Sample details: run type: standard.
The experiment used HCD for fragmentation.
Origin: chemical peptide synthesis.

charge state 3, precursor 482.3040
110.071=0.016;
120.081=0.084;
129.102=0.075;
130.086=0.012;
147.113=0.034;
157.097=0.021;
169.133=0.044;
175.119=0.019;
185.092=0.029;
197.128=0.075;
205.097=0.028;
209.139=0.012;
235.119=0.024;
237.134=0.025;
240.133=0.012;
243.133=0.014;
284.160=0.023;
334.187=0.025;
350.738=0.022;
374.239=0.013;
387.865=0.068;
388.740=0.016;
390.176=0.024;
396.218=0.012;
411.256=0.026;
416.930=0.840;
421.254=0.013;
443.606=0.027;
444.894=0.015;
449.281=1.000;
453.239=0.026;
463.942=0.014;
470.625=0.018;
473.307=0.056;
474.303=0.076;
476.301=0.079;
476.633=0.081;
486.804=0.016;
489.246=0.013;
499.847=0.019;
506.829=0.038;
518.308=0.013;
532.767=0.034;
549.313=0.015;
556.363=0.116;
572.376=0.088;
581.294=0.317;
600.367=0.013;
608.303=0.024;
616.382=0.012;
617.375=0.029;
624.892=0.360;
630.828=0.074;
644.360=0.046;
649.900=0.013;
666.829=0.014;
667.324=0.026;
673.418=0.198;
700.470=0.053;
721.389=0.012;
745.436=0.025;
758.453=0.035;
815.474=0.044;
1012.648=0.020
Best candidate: VPHVALQKVVNLK (confident)
Modified residues: none
Mass error: -1.7 ppm
Bond coverage: 10 of 12
Stretches of unproven order: A5-L6, N11-L12
Peak identities:
110.071 → Imm-H
129.102 → y1-18
130.086 → y1-17
147.113 → y1
169.133 → a2
197.128 → b2
334.187 → b3
350.738 → y6(2+)
374.239 → y3
416.930 → y11(3+)
421.254 → int. HVAL
449.281 → y12(3+)
473.307 → y4
476.301 → precursor-18(3+)
476.633 → precursor-17(3+)
486.804 → b9(2+)
506.829 → y9(2+)
518.308 → int. PHVAL
556.363 → y10(2+)
572.376 → y5
616.382 → y11-17(2+)
617.375 → b6
624.892 → y11(2+)
649.900 → b12(2+)
673.418 → y12(2+)
700.470 → y6
745.436 → b7
1012.648 → y9